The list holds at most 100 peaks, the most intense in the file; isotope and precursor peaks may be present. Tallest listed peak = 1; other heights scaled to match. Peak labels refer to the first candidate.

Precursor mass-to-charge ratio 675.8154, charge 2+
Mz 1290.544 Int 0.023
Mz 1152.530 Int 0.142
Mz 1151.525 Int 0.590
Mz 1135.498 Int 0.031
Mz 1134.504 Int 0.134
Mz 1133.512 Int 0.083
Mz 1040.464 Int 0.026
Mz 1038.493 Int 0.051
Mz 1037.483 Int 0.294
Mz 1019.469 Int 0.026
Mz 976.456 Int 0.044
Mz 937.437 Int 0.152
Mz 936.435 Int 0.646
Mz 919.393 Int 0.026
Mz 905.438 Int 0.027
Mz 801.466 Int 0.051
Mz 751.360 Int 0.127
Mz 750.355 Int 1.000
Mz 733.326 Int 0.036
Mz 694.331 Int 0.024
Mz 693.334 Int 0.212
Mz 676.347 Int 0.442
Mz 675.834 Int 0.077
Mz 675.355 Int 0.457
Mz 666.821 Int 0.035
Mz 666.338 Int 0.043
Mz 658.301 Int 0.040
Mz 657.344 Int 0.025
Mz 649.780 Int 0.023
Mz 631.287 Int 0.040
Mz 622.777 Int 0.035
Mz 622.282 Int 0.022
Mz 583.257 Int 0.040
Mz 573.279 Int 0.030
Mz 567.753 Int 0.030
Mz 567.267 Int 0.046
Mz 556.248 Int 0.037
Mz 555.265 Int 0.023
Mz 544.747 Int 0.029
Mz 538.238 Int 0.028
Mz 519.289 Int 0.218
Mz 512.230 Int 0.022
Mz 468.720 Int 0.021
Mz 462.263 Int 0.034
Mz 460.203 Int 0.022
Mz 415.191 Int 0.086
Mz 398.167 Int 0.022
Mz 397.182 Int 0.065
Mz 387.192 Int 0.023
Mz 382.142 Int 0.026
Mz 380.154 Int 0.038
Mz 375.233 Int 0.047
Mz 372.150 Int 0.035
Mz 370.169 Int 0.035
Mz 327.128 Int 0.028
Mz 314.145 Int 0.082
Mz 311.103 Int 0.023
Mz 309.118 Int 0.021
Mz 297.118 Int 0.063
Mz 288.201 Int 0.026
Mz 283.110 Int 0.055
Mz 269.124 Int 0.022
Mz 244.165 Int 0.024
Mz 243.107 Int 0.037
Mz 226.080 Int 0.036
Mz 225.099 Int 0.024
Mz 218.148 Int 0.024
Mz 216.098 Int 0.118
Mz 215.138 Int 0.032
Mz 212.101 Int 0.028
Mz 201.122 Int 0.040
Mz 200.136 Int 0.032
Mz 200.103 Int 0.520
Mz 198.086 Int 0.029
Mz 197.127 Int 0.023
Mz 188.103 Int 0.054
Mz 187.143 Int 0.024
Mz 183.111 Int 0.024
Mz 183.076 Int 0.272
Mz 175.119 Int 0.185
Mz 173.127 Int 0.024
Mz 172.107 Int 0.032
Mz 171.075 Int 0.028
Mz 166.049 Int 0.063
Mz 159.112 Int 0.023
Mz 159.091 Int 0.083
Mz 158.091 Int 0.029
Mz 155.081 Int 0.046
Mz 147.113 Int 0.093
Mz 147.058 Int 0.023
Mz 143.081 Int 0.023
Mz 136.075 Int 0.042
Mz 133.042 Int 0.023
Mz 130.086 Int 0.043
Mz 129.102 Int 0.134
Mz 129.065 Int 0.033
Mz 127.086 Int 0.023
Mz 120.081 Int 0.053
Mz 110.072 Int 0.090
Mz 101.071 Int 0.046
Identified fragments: 750.355 is y7 | 936.435 is y8 | 1151.525 is y10 | 200.103 is b2 | 1037.483 is y9 | 183.076 is b2-NH3 | 519.289 is y5 | 693.334 is y6 | 175.119 is y1 | 937.437 is y8 13C | 1152.530 is y10 13C | 1134.504 is y10-NH3 | 751.360 is y7 13C | 216.098 is int NT | 415.191 is b4 | 1133.512 is y10-H2O | 159.091 is immonium W | 314.145 is b3 | 397.182 is b4-H2O | 297.118 is b3-NH3 | 188.103 is int NT-CO | 1038.493 is y9 13C | 375.233 is y3 | 567.267 is y10-H2O^2 | 101.071 is immonium Q | 631.287 is y11-H2O^2 | 583.257 is b5-H2O | 658.301 is b6 | 201.122 is int SL | 243.107 is int QN | 733.326 is y7-NH3 | 462.263 is y4 | 172.107 is a2 | 1135.498 is y10-NH3 13C | 567.753 is y10-NH3^2 | 158.091 is y1-NH3 | 198.086 is int NT-H2O | 288.201 is y2 | 1019.469 is y9-H2O | 173.127 is int SL-CO | 694.331 is y6 13C | 183.111 is int SL-H2O | 460.203 is y8-NH3^2 | 398.167 is b4-NH3 | 468.720 is y8^2
Candidate: AQNTWGC[+71.0371]GSSLR (confidence 90%)
Modifications: propionamide on C7 | Formula: C55H87N19O19S | Monoisotopic mass: 1349.6146 Da | Precursor error: +1.2 ppm | Explained intensity: 68% | Bond coverage: 10 of 11 | Organism: Mus musculus | Measured neutral mass: 1349.616 Da | Order taken from the database: A1-Q2

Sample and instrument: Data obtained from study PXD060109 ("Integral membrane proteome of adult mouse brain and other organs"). Sample species: Mus musculus. Recorded for this sample: genotype: wild type; material: bladder; extract: integral membrane fraction (carbonate-extracted); time: adult. The peptides result from digestion with trypsin.